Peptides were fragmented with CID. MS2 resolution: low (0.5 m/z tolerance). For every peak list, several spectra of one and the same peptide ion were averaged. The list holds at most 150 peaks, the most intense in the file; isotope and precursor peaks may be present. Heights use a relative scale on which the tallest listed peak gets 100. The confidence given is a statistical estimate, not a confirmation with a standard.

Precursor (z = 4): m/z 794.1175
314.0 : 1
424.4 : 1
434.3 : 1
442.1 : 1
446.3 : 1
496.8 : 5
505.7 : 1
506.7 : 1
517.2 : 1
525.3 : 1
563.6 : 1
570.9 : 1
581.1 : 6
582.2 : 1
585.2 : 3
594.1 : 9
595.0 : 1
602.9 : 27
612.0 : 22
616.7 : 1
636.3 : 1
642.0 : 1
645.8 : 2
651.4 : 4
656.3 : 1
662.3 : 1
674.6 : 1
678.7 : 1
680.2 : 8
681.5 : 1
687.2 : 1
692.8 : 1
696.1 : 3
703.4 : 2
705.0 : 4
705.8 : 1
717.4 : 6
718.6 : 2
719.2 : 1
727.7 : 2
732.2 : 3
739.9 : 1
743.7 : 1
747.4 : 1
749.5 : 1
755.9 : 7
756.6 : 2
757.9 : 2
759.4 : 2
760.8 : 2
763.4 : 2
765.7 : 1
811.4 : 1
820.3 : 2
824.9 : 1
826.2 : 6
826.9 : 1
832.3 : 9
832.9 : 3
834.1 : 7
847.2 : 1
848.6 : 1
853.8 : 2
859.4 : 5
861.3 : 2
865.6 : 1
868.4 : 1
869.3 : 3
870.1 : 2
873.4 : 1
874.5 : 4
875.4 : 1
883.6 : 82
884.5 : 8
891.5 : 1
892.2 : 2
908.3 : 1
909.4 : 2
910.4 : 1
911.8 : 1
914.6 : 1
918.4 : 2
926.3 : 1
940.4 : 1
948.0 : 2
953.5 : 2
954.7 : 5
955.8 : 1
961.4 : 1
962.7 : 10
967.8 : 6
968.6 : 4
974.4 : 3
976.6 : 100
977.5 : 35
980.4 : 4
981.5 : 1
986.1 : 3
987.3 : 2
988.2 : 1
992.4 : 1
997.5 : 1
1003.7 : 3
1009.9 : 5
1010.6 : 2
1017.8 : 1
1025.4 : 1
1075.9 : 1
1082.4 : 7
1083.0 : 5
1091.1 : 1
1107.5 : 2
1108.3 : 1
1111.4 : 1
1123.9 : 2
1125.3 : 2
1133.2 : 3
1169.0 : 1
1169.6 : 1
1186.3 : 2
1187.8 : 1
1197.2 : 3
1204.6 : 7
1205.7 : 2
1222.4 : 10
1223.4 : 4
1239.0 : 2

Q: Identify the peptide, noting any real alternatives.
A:
* DDSGIDHVTAVASHFNVWPDTQTVM(ox)TDAK | almost certain, 99%

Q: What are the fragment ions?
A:
  581.1 y5
  680.2 y6
  909.4 y8
  1222.4 y11
  612.0 y11++
  602.9 b6
  883.6 b17++
  976.6 b18++
  1197.2 b22++
  832.3 b23+++
  582.2 y5 isotope
  910.4 y8 isotope
  1223.4 y11 isotope

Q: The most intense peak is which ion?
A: m/z 976.6 is labelled b18++, which refers to the first 18 residues (DDSGIDHVTAVASHFNVW), charge 2+.

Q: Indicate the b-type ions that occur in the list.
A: b6, b17, b18, b22 and b23.